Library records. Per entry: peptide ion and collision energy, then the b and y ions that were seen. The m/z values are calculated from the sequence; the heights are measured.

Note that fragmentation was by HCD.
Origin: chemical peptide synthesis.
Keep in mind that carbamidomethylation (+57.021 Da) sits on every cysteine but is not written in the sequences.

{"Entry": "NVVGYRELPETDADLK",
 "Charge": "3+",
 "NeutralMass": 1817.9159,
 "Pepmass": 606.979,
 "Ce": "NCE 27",
 "mz": [147.113, 214.119, 260.197, 313.187, 331.671, 370.208, 375.224, 409.711, 444.719, 446.261, 466.253, 514.780, 561.288, 643.833, 662.336, 725.365, 753.875, 791.378, 803.410, 818.416, 852.944, 888.431, 931.500, 1001.515, 1130.558],
 "intensity": [4, 24, 13, 6, 1, 1, 1, 1, 7, 4, 1, 1, 1, 1, 3, 3, 39, 2, 100, 2, 2, 10, 4, 1, 1],
 "ann": ["y1", "b2", "y2", "b3", "y6++", "b4", "y3", "b7++", "y8++", "y4", "b8++", "b9++", "y5", "y11++", "y6", "y12++", "y13++", "y7", "y14++", "b7", "y15++", "y8", "b8", "y9", "y10"]}

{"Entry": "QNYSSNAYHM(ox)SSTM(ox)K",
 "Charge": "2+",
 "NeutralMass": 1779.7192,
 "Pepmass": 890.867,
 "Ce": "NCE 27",
 "mz": [243.109, 395.196, 406.172, 493.204, 569.260, 716.295, 769.816, 853.354, 1016.418, 1065.438, 1087.455, 1288.530, 1375.562],
 "intensity": [84, 18, 70, 16, 32, 51, 76, 100, 29, 19, 48, 50, 67],
 "ann": ["b2", "y3", "b3", "b4", "y5", "y6", "y13++", "y7", "y8", "b9", "y9", "y11", "y12"]}

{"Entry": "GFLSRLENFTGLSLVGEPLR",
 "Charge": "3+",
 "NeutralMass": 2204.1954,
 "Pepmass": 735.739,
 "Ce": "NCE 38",
 "mz": [175.119, 385.256, 514.298, 571.320, 571.332, 670.388, 783.472, 803.441, 870.504, 917.484, 1040.610, 1222.621],
 "intensity": [57, 38, 15, 100, 100, 70, 24, 13, 48, 22, 19, 24],
 "ann": ["y1", "y3", "y4", "y5", "y11++", "y6", "y7", "b7", "y8", "b8", "y10", "b11"]}

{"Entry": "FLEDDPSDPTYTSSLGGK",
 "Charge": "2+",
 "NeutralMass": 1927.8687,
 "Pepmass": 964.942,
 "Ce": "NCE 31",
 "mz": [147.113, 204.134, 261.156, 261.160, 374.240, 390.202, 461.272, 505.229, 505.761, 548.304, 563.275, 620.256, 649.352, 655.317, 804.341, 812.415, 913.463, 919.368, 1010.515, 1125.542, 1212.574, 1309.627, 1424.654, 1539.681, 1668.724, 1668.728],
 "intensity": [4, 7, 65, 65, 9, 9, 11, 9, 5, 19, 2, 14, 29, 13, 3, 14, 6, 6, 100, 15, 14, 65, 7, 10, 5, 5],
 "ann": ["y1", "y2", "y3", "b2", "y4", "b3", "y5", "b4", "y10++", "y6", "y11++", "b5", "y7", "y13++", "b7", "y8", "y9", "b8", "y10", "y11", "y12", "y13", "y14", "y15", "y16", "b15"]}

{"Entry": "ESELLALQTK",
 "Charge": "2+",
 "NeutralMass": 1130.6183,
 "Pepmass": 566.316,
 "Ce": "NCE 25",
 "mz": [147.113, 217.082, 248.160, 337.216, 346.124, 376.219, 393.758, 458.279, 459.209, 489.303, 501.795, 560.340, 572.293, 643.330, 673.424, 756.414, 786.508, 884.472, 915.551, 985.520, 1002.583],
 "intensity": [4, 8, 14, 2, 16, 17, 3, 1, 8, 34, 1, 100, 5, 4, 69, 2, 22, 1, 14, 1, 3],
 "ann": ["y1", "b2", "y2", "y6++", "b3", "y3", "y7++", "y8++", "b4", "y4", "y9++", "y5", "b5", "b6", "y6", "b7", "y7", "b8", "y8", "b9", "y9"]}

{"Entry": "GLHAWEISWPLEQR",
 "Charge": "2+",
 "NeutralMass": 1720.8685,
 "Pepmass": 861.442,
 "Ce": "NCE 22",
 "mz": [175.119, 303.178, 308.172, 379.209, 432.220, 565.288, 642.357, 694.331, 776.389, 807.415, 828.436, 894.447, 915.468, 1028.552, 1080.526, 1157.595, 1290.663, 1343.674, 1414.711, 1419.706, 1547.764],
 "intensity": [7, 19, 53, 74, 10, 37, 100, 49, 100, 58, 55, 40, 71, 44, 37, 52, 3, 74, 46, 12, 6],
 "ann": ["y1", "y2", "b3", "b4", "y3", "b5", "y5", "b6", "y12++", "b7", "y6", "b8", "y7", "y8", "b9", "y9", "b11", "y10", "y11", "b12", "b13"]}

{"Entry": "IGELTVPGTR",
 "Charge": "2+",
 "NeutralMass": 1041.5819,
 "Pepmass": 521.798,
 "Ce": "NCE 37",
 "mz": [171.113, 175.119, 265.158, 276.167, 300.155, 333.188, 372.224, 430.241, 514.287, 529.309, 630.357, 743.441, 872.484, 929.505],
 "intensity": [36, 9, 1, 1, 46, 3, 1, 100, 1, 29, 83, 43, 14, 62],
 "ann": ["b2", "y1", "y5++", "y2", "b3", "y3", "y7++", "y4", "b5", "y5", "y6", "y7", "y8", "y9"]}